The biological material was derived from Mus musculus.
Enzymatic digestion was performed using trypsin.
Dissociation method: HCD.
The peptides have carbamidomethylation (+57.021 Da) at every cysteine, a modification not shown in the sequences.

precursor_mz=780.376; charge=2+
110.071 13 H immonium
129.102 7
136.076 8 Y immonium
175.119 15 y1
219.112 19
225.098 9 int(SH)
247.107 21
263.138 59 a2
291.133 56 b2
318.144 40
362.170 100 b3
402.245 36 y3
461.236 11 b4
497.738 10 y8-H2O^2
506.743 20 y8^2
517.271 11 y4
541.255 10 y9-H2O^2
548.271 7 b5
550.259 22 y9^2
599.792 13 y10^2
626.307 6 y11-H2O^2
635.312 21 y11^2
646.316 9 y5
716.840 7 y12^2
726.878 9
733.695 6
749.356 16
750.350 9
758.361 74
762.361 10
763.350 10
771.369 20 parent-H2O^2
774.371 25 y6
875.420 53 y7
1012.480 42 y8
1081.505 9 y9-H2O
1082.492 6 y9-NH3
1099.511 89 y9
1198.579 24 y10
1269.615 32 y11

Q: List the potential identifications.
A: [+26.0157]-TYAVSHTQEDLNR (85%)